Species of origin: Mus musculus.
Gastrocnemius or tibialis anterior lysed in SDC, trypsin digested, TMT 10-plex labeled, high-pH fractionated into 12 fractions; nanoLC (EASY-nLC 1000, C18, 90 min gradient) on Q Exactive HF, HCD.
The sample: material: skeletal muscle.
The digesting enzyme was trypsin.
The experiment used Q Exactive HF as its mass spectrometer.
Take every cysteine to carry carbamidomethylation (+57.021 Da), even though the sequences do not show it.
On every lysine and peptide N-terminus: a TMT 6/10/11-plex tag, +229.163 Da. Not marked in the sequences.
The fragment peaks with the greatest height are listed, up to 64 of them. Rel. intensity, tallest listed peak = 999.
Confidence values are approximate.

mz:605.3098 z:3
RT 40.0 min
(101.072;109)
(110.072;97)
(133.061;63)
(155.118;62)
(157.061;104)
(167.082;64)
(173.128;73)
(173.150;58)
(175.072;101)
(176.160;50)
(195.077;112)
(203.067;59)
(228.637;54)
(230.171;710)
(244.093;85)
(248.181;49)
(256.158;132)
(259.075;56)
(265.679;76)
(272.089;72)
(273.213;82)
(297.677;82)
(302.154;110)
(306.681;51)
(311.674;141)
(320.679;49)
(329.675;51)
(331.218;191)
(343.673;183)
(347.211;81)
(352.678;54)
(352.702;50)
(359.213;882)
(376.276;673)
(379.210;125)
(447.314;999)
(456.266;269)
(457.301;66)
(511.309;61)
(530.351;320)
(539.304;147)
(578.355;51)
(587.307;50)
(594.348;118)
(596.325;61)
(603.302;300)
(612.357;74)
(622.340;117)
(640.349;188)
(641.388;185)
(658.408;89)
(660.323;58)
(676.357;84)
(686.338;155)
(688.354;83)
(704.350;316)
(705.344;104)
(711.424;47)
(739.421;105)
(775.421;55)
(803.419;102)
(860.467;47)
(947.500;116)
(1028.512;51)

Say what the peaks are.
m/z 101.072: imm. Q
m/z 157.061: int. SS-H2O
m/z 175.072: int. SS
m/z 203.067: int. SD
m/z 230.171: intact tag
m/z 244.093: int. DQ
m/z 265.679: y3-CH4SO^2+
m/z 297.677: y3^2+
m/z 331.218: a1
m/z 359.213: b1
m/z 376.276: y1
m/z 447.314: y2
m/z 456.266: b2
m/z 530.351: y3-CH4SO
m/z 539.304: b3-CH4SO
m/z 594.348: y3
m/z 603.302: b3
m/z 640.349: b4-CH4SO
m/z 658.408: y4-CH4SO
m/z 676.357: a4
m/z 686.338: b4-H2O
m/z 704.350: b4
m/z 739.421: b5-CH4SO
m/z 775.421: a5
m/z 803.419: b5
m/z 860.467: y6-CH4SO
m/z 947.500: y7-CH4SO
m/z 1028.512: b8-CH4SO

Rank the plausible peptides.
EPM(+15.99)TVSSDQM(+15.99)AK, probability 0.99

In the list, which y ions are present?
y1, y2 and y3.

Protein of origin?
Carbonic anhydrase 3 (Ca3, P16015), residues 213 to 224.

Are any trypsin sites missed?
Zero missed sites.